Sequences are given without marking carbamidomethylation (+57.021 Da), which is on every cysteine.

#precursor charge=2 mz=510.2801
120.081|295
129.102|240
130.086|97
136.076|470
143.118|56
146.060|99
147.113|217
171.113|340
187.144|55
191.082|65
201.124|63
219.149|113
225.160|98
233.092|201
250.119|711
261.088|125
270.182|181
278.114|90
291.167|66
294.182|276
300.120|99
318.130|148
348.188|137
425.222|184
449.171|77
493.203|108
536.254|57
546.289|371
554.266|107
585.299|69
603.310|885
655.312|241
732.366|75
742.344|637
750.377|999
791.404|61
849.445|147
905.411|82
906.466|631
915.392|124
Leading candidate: IGVFGPTGSGK, 0.99
PTMs: none
Elemental formula: C46H74N12O14
Precursor mass error: +0.9 ppm
Backbone bonds with an ion: 8 of 10
Order taken from the database: P6-T7, S9-G10
Labelled peaks: 120.081 -> immonium F; 129.102 -> y1-H2O; 130.086 -> y1-NH3; 143.118 -> a2; 147.113 -> y1; 171.113 -> b2; 270.182 -> b3; 291.167 -> y3; 348.188 -> y4; 425.222 -> y9++; 546.289 -> y6; 585.299 -> y7-H2O; 603.310 -> y7; 732.366 -> y8-H2O; 750.377 -> y8; 849.445 -> y9; 906.466 -> y10

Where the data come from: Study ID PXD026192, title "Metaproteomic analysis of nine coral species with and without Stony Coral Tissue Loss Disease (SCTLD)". Experimental condition: organism: Meandrina meandrites; material: coral nubbin (tissue with skeleton). Peptides were produced with trypsin as the protease. MS instrument: Orbitrap Fusion Lumos.